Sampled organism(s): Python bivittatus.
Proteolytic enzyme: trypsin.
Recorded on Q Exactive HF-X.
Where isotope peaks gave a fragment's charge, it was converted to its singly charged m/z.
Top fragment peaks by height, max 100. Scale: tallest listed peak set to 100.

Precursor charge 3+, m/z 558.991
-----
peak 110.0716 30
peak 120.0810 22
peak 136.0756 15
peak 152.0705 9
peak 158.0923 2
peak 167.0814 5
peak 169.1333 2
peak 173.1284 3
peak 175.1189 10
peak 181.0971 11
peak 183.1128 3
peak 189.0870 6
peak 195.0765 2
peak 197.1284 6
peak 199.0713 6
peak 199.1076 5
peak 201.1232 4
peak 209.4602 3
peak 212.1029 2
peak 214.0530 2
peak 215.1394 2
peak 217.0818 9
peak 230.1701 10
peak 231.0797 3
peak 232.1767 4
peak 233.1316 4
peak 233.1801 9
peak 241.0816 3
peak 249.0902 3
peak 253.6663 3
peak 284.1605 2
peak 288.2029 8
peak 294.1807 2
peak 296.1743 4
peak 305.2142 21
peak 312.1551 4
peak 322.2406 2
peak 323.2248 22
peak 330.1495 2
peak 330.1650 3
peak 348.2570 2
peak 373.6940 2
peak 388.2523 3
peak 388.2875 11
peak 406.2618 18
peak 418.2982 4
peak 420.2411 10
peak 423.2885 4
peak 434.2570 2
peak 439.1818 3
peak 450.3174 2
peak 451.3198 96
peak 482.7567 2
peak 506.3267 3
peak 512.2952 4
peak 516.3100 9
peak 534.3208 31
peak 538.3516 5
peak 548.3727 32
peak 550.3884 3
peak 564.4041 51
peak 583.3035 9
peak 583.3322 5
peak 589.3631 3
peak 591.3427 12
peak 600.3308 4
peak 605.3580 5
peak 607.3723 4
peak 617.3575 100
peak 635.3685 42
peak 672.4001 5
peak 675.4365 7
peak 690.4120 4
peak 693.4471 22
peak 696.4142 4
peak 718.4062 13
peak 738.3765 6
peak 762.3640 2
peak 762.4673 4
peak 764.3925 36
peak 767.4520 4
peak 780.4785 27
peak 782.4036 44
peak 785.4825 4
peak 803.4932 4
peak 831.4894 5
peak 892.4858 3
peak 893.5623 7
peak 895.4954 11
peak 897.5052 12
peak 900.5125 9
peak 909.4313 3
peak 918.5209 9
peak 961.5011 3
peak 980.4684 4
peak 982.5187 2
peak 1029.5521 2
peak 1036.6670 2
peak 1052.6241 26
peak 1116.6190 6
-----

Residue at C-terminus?
Lysine, K.

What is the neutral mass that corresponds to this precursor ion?
1673.951 Da, which is the difference m/z − 1.00728 multiplied by 3.

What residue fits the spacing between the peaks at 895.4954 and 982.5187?
They sit 87.0233 apart, and that matches serine (S) (residue mass 87.0320).

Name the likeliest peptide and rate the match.
[TMTpro]-TQTM[Oxidation]LSELK[TMTpro]
Conf.: 0.99
Runners-up: n/a

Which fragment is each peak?
- b3-H2O, 617.3575
- y1, 451.3198
- y2, 564.4041
- b4, 782.4036
- b3, 635.3685
- b4-H2O, 764.3925
- b2, 534.3208
- y4, 780.4785
- y3, 693.4471
- whole tag, 305.2142
- b1, 406.2618
- b4-CH4SO, 718.4062
- b5, 895.4954
- b2-H2O, 516.3100
- int SE, 217.0818
- b6-CH4SO, 918.5209
- y5, 893.5623
- y3-H2O, 675.4365
- int SE-CO, 189.0870
- int SE-H2O, 199.0713
- b5-CH4SO, 831.4894
- a3, 607.3723
- int LS, 201.1232
- int LSE-H2O, 312.1551
- y4-H2O, 762.4673
- int LS-CO, 173.1284
- int LS-H2O, 183.1128
- int TM[Oxidation]-H2O, 231.0797
- int TM[Oxidation], 249.0902
- int LSE, 330.1650
- a2, 506.3267
- b6, 982.5187

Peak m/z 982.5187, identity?
The identity of the m/z 982.5187 peak is b6: the first 6 residues (TQTMLS), charge 1+.

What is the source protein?
Sarcolemmal membrane-associated protein (SLMAP, A0A9F2QB94), residues 775 to 783.